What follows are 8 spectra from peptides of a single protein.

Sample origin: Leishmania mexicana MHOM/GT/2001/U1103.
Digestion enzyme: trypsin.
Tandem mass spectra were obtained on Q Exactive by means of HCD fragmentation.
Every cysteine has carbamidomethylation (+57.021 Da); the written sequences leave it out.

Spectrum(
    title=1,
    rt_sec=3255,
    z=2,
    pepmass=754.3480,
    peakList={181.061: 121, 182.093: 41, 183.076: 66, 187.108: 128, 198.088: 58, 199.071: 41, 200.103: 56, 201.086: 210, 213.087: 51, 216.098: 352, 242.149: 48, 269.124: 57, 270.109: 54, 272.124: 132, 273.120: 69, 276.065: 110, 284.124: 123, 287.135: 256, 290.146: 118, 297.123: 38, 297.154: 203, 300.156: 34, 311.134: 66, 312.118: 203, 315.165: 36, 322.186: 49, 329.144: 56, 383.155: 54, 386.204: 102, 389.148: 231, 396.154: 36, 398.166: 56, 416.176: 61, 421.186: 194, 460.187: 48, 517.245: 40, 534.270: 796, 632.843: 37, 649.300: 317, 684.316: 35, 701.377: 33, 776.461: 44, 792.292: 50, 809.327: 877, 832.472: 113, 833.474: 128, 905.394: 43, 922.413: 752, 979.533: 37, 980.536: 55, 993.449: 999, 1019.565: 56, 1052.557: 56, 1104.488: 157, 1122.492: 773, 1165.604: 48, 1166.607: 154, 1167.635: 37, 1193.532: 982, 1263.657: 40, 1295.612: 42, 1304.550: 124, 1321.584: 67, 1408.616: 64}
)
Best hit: VSQAEALCDLMDR
ID confidence: 0.99
Lower-ranked matches: none
Matched peaks:
- y8, 993.449
- y10, 1193.532
- y6, 809.327
- y4, 534.270
- y9, 1122.492
- y7, 922.413
- SQ internal, 216.098
- y5, 649.300
- SQA internal, 287.135
- LCD internal, 389.148
- AE internal, 201.086
- b3-H2O, 297.154
- y3, 421.186
- y9-H2O, 1104.488
- AEA internal, 272.124
- b2, 187.108
- y11-NH3, 1304.550
- y2, 290.146
- CD internal, 276.065
- b4, 386.204
- y2-NH3, 273.120
- y11, 1321.584
- AE-H2O internal, 183.076
- QAE-H2O internal, 311.134
- y12, 1408.616
- SQAE internal, 416.176
- SQ-H2O internal, 198.088
- SQA-H2O internal, 269.124
- QA internal, 200.103
- QAE internal, 329.144
- ALCD internal, 460.187
- y7-NH3, 905.394
- y4-NH3, 517.245
- b3, 315.165

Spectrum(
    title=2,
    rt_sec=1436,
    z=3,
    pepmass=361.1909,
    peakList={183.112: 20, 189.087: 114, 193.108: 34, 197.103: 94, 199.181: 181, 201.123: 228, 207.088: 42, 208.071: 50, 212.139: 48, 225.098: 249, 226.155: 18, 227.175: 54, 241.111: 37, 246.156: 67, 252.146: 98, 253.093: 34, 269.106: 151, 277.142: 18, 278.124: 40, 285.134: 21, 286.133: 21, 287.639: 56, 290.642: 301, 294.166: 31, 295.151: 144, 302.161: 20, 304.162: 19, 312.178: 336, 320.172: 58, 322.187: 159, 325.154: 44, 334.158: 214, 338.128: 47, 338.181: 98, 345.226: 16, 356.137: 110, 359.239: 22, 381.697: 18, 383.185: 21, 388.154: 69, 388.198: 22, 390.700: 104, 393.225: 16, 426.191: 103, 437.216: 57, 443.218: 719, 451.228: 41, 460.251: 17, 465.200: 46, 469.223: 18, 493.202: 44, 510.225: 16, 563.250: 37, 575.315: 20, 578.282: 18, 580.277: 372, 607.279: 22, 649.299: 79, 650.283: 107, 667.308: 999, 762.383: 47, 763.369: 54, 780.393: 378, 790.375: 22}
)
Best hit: TSLLSHMHR
ID confidence: 0.99
Lower-ranked matches: none
Matched peaks:
- y5, 667.308
- y3, 443.218
- y6, 780.393
- y4, 580.277
- y2, 312.178
- y4++, 290.642
- SH internal, 225.098
- SL internal, 201.123
- y5++, 334.158
- LL-CO internal, 199.181
- HM internal, 269.106
- y2-NH3, 295.151
- b2, 189.087
- SHM internal, 356.137
- y5-NH3, 650.283
- y6++, 390.700
- y3-NH3, 426.191
- LSH internal, 338.181
- SH-CO internal, 197.103
- y5-H2O, 649.299
- LSH-H2O internal, 320.172
- y6-NH3, 763.369
- LL internal, 227.175
- SHM-H2O internal, 338.128
- y6-H2O, 762.383
- y5-H2O++, 325.154
- SH-H2O internal, 207.088
- y4-NH3, 563.250
- HM-CO internal, 241.111
- y2-H2O, 294.166
- SL-H2O internal, 183.112
- LSHM internal, 469.223
- y6-H2O++, 381.697

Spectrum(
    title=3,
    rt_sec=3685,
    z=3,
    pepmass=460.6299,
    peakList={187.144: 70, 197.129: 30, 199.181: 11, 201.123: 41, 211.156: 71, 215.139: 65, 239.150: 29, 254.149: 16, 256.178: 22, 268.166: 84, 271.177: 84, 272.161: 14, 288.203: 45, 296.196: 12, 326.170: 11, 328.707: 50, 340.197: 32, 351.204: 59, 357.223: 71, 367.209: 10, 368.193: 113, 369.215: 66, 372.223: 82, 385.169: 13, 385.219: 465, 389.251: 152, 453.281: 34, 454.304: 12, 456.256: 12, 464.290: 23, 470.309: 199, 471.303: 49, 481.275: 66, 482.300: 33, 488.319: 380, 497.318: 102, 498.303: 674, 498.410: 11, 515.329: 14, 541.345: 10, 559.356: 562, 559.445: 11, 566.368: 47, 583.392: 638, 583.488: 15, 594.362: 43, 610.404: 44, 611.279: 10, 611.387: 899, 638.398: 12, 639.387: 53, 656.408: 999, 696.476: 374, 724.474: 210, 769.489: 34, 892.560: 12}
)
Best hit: RVEILLPAVTLR
ID confidence: 0.99
Lower-ranked matches: none
Matched peaks:
- y6, 656.408
- b5, 611.387
- b4, 498.303
- a5, 583.392
- y5, 559.356
- b3, 385.219
- y4, 488.319
- a6, 696.476
- b6, 724.474
- y4-H2O, 470.309
- y3, 389.251
- b3-NH3, 368.193
- y2-NH3, 271.177
- PAV internal, 268.166
- y3-NH3, 372.223
- a3, 357.223
- TL-CO internal, 187.144
- b4-NH3, 481.275
- PAVT internal, 369.215
- TL internal, 215.139
- y6-NH3, 639.387
- y6++, 328.707
- y2, 288.203
- b5-NH3, 594.362
- VT internal, 201.123
- y7, 769.489
- PAVTL internal, 482.300
- TL-H2O internal, 197.129
- b2-NH3, 239.150
- b2, 256.178
- AVT-H2O internal, 254.149
- AVT internal, 272.161
- b8, 892.560
- y6-H2O, 638.398
- y5-H2O, 541.345
- b3-H2O, 367.209

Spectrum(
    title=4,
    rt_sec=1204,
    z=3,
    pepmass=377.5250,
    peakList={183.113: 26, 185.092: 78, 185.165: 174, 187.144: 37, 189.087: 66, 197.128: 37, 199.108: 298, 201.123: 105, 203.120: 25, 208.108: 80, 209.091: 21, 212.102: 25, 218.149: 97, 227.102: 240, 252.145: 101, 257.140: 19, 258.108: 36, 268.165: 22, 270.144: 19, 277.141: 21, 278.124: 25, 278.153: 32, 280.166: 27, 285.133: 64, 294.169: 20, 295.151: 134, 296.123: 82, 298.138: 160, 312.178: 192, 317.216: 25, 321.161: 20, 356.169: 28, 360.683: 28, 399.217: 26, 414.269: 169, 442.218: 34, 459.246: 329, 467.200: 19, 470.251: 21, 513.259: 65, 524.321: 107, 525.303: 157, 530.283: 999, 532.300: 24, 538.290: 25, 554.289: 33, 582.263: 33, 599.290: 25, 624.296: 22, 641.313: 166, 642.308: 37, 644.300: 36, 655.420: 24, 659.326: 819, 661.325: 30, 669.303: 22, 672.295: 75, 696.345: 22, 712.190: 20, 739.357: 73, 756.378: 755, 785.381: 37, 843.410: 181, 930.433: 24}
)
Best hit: VTSSPEAFHR
ID confidence: 0.99
Lower-ranked matches: none
Matched peaks:
- y4, 530.283
- y5, 659.326
- y6, 756.378
- y3, 459.246
- PE-CO internal, 199.108
- PE internal, 227.102
- y2, 312.178
- y7, 843.410
- y5-H2O, 641.313
- PEA internal, 298.138
- y2-NH3, 295.151
- b2, 201.123
- SP internal, 185.092
- y6-NH3, 739.357
- TS internal, 189.087
- y4-NH3, 513.259
- FH internal, 285.133
- y3-NH3, 442.218
- PEAFH internal, 582.263
- AFH internal, 356.169
- b2-H2O, 183.113
- y8, 930.433
- PE-H2O internal, 209.091
- y5-H2O++, 321.161
- y2-H2O, 294.169
- FH-CO internal, 257.140
- b3-H2O, 270.144

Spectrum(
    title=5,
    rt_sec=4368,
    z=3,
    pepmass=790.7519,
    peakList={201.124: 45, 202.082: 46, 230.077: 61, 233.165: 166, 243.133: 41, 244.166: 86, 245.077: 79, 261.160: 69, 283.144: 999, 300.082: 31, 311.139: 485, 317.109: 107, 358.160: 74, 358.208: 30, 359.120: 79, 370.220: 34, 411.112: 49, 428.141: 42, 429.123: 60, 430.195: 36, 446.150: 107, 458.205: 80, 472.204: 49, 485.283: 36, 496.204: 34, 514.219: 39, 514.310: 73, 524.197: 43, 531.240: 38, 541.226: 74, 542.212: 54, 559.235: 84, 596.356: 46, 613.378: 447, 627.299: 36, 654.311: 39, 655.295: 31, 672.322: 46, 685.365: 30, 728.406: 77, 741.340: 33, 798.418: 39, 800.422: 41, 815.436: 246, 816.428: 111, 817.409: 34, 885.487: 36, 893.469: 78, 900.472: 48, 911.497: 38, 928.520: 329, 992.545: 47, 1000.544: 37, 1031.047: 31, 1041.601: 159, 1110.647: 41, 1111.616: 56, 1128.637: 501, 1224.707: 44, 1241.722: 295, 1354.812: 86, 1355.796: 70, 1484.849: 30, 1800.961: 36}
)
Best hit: FYFLSNDELLSILSDVRNPK
ID confidence: 0.99
Lower-ranked matches: none
Matched peaks:
- a2, 283.144
- y10, 1128.637
- b2, 311.139
- y5, 613.378
- y8, 928.520
- y11, 1241.722
- y7, 815.436
- FL-CO internal, 233.165
- y9, 1041.601
- SND internal, 317.109
- SNDE internal, 446.150
- y2, 244.166
- y12, 1354.812
- b3, 458.205
- DE internal, 245.077
- NDE internal, 359.120
- y6, 728.406
- DEL internal, 358.160
- y4, 514.310
- FL internal, 261.160
- ND internal, 230.077
- y10-NH3, 1111.616
- NDEL internal, 472.204
- y16++, 900.472
- y5-NH3, 596.356
- SN internal, 202.082
- LS internal, 201.124
- EL internal, 243.133
- y7-NH3, 798.418
- y8-NH3, 911.497
- LSND internal, 430.195
- VRN internal, 370.220
- y3, 358.208

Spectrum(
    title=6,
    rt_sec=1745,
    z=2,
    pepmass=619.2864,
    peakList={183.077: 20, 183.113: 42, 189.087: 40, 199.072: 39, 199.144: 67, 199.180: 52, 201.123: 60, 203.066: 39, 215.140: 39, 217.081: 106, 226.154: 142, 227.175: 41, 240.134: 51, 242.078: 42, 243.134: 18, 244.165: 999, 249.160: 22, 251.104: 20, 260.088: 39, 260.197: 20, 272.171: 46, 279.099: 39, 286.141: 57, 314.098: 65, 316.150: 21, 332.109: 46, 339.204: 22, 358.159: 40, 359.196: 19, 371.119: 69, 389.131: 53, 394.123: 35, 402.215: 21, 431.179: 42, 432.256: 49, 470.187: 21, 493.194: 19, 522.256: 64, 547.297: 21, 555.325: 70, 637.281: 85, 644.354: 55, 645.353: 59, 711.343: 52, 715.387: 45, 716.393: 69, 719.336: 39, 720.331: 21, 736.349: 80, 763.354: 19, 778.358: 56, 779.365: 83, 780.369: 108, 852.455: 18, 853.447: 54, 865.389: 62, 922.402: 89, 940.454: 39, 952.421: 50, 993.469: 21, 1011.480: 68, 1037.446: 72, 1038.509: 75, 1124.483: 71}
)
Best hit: LGDSEVDYDPK
ID confidence: 0.99
Lower-ranked matches: none
Matched peaks:
- y2, 244.165
- y2-H2O, 226.154
- y5, 637.281
- y6, 736.349
- y10, 1124.483
- DSE-H2O internal, 314.098
- y4, 522.256
- y7, 865.389
- b3, 286.141
- GDSE internal, 389.131
- y8, 952.421
- DSE internal, 332.109
- DSEV internal, 431.179
- GDS-H2O internal, 242.078
- y6-NH3, 719.336
- GDS internal, 260.088
- DYD internal, 394.123
- SEV internal, 316.150
- VDYD internal, 493.194
- y3, 359.196

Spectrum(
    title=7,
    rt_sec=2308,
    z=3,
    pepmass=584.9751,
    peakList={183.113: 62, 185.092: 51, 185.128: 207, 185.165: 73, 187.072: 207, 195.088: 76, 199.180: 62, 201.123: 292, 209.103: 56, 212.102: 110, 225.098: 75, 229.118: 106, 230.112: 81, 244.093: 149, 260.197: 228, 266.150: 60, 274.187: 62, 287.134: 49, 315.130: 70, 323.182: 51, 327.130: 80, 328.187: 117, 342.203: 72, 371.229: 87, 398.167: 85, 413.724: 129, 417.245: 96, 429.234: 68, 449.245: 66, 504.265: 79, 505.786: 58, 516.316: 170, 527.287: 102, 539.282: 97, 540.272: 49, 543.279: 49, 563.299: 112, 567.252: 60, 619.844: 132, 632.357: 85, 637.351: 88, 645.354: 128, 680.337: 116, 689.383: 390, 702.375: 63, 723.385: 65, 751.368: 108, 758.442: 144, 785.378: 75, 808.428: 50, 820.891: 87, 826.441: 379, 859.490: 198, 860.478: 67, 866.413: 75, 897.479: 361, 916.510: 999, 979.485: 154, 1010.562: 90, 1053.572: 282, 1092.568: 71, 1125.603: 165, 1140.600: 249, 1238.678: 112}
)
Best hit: ADQTVLDIAHGKDELK
ID confidence: 0.99
Lower-ranked matches: none
Matched peaks:
- y6, 689.383
- y7, 826.441
- y8, 897.479
- y2, 260.197
- b2, 187.072
- y10, 1125.603
- y11++, 619.844
- y7++, 413.724
- VLD internal, 328.187
- y11, 1238.678
- y10++, 563.299
- y9, 1010.562
- y3-H2O, 371.229
- b4-H2O, 398.167
- y5, 632.357
- y4, 504.265
- LDI internal, 342.203
- b3, 315.130
- TVLD internal, 429.234
- y8++, 449.245
- y9++, 505.786
- HGK internal, 323.182
- y7-H2O, 808.428
- a3, 287.134
Likely interfering peptide: IAADNESHGTLEVLER, charge 3, m/z 585.29; its peaks: b2 185.128, y3 417.245, y4 516.316, y5 645.354, y6 758.442, y7 859.490, y8 916.510, y9 1053.572, y10 1140.600

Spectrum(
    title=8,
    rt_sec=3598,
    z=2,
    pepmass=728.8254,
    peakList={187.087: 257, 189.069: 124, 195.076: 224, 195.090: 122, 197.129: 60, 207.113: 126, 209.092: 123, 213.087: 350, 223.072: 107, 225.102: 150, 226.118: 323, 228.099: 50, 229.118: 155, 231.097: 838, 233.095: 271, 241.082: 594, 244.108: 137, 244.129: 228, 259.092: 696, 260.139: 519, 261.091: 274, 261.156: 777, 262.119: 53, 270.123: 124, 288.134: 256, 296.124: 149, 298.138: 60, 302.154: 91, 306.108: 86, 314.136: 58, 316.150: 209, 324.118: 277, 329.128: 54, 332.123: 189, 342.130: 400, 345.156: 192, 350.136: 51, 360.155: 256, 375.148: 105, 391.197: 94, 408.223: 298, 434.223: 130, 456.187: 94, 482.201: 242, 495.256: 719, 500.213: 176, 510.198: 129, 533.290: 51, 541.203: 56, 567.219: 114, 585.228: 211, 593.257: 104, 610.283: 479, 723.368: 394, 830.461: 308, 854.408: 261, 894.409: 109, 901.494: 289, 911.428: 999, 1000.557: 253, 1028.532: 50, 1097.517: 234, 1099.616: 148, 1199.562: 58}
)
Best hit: EETWGMLDSFNK
ID confidence: 0.99
Lower-ranked matches: none
Matched peaks:
- y8, 911.428
- a2, 231.097
- y2, 261.156
- y4, 495.256
- b2, 259.092
- b2-H2O, 241.082
- TW-CO internal, 260.139
- y5, 610.283
- b3-H2O, 342.130
- y6, 723.368
- y3, 408.223
- y7, 854.408
- TW internal, 288.134
- y9, 1097.517
- y2-NH3, 244.129
- b5-H2O, 585.228
- LDS internal, 316.150
- TWG internal, 345.156
- DSF-H2O internal, 332.123
- LD internal, 229.118
- WG internal, 244.108
- GM internal, 189.069
- TW-H2O internal, 270.123
- y8-NH3, 894.409
- WGM internal, 375.148
- y5-NH3, 593.257
- y3-NH3, 391.197
- GML internal, 302.154
- LDS-H2O internal, 298.138
- FN internal, 262.119
- DSF internal, 350.136

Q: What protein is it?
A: Dynein heavy chain (LMXM_26_1020, E9AY81).